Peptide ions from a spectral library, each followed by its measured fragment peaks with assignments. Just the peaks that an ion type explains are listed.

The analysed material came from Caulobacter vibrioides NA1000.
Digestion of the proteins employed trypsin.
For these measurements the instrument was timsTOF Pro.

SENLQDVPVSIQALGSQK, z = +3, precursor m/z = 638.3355
362.204 14 y3
401.216 20 y4-H2O
419.224 11 y4
422.750 12 y8²⁺
444.212 20 b4
506.798 24 y10-H2O²⁺
525.302 15 internal-PVSIQ
532.307 42 y5
603.347 38 y6
713.394 13 y7-H2O
714.389 24 y7-NH3
731.397 100 y7
758.370 24 a7
768.362 18 b7-H2O
769.339 30 b7-NH3
786.362 55 b7
844.494 17 y8
931.510 49 y9
How sure: confident, 99%

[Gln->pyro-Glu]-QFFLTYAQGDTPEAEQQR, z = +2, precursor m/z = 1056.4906
344.194 11 internal-FLT-H2O
362.206 5 internal-FLT
406.174 26 b3
414.214 5 y3-NH3
431.235 27 y3
491.266 9 a4
519.261 19 b4
602.299 93 b5-H2O
620.309 42 b5
631.320 8 y5
746.845 4 y13²⁺
765.359 100 b6-H2O
783.372 31 b6
797.364 5 y14²⁺
854.406 37 b7
857.409 69 y7
958.450 18 y8
982.459 9 b8
1039.479 6 b9
1047.994 16 precursor-NH3²⁺
1130.513 65 y10
1258.571 21 y11
1329.596 14 y12
1330.589 16 y12 iso1
1492.663 7 y13
1493.670 9 y13 iso1
How sure: confident, 99%

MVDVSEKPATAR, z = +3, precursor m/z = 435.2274
215.101 4 internal-VD
302.135 3 internal-DVS
330.179 5 y3-NH3
346.143 8 b3
347.206 4 y3
430.233 6 y8²⁺
515.291 100 y5
520.765 4 b10-H2O²⁺
537.281 19 y10²⁺
586.816 17 y11²⁺
643.389 45 y6
772.436 16 y7
859.459 76 y8
958.543 6 y9
1073.544 3 y10
How sure: confident, 99%